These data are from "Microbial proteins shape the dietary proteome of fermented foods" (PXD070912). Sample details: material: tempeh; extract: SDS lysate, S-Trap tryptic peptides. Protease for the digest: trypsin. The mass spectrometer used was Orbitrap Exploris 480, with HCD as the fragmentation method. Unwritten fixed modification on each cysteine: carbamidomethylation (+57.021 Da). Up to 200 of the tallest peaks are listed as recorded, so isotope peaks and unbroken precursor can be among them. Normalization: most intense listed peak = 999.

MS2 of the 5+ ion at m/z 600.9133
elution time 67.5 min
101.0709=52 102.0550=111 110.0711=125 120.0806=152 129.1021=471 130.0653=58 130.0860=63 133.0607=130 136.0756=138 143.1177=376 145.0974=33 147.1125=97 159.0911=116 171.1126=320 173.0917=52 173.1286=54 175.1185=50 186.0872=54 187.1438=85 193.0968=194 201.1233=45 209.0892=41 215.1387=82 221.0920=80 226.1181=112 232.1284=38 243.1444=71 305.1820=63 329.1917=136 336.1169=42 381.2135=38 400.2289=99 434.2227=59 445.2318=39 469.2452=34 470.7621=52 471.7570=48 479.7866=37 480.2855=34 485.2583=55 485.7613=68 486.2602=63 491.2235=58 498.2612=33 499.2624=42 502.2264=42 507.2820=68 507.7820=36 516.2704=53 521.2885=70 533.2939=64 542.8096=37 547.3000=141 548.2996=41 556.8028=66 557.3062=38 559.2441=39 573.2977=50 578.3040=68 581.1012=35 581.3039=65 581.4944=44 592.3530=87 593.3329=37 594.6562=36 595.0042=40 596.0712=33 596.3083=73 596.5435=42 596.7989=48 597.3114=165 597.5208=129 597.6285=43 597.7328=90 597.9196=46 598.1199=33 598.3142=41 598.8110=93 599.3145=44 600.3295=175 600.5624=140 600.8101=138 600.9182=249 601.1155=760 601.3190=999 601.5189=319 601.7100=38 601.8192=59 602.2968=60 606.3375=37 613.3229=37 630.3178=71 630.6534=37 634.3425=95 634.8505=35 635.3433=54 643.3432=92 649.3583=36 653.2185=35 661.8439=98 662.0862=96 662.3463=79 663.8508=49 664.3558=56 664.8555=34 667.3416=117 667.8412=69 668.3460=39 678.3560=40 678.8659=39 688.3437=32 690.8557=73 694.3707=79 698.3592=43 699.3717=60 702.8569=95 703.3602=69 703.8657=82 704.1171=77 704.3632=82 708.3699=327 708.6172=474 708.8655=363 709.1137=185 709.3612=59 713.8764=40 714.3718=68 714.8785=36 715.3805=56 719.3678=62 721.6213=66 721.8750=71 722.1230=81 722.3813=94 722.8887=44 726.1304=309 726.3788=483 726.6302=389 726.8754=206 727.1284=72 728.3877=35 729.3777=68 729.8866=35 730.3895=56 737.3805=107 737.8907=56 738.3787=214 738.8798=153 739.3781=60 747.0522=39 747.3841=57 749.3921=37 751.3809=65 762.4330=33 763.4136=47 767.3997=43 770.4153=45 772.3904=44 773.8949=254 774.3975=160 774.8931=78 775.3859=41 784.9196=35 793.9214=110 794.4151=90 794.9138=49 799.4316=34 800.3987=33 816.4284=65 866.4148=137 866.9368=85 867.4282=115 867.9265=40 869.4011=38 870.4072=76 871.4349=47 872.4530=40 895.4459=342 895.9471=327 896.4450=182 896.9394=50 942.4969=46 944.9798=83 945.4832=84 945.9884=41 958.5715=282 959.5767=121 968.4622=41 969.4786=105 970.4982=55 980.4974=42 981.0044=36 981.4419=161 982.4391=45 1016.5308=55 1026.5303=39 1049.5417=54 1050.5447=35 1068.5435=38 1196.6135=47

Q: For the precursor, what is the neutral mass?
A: It comes to 2999.530 Da, via (m/z − 1.00728) × 5.

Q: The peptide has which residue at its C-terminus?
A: That is lysine (K).

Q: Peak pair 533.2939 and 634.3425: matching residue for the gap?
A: Delta = 101.0486; match: threonine (T) (residue mass 101.0477).

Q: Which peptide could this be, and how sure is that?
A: VAADLRDKATAVGWAAAHFSAEKTVEGTK
Confidence: near certain, 99%

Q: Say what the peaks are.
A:
immonium E	102.06
immonium H	110.07
immonium F	120.08
y1-H2O	129.10
y1-NH3	130.09
a2	143.12
y1	147.11
immonium W	159.09
b2	171.11
y3	305.18
int(RDK)	400.23
y4	434.22
y12^3	445.23
b9^2	470.76
y15^3	516.27
b10^2	521.29
y5	533.29
b11^2	556.80
b11^2 M+1	557.31
y28^5	581.10
y28^5 M+1	581.30
y11^2	598.81
y11^2 M+1	599.31
precursor^5	600.92
precursor^5 M+1	601.12
precursor^5 M+2	601.32
precursor^5 M+3	601.52
b12^2	606.34
y18^3	630.32
y18^3 M+1	630.65
y6	634.34
y6 M+1	635.34
y12^2	667.34
y12^2 M+1	667.84
y12^2 M+2	668.35
y13^2	702.86
y13^2 M+1	703.36
y13^2 M+2	703.87
y13^2 M+3	704.36
b14-NH3^2	719.37
y14-H2O^2	729.38
y14^2	738.38
y14^2 M+1	738.88
y14^2 M+2	739.38
b22^3	747.05
b22^3 M+1	747.38
y7	762.43
b15^2	763.41
y15^2	773.89
y15^2 M+1	774.40
y15^2 M+2	774.89
y16^2	866.94
y17^2	895.45
y17^2 M+1	895.95
y17^2 M+2	896.45
y17^2 M+3	896.94
y18^2	944.98
y18^2 M+1	945.48
y18^2 M+2	945.99
y19^2	980.50
y19^2 M+1	981.00
y10	1049.54
y10 M+1	1050.54
y11	1196.61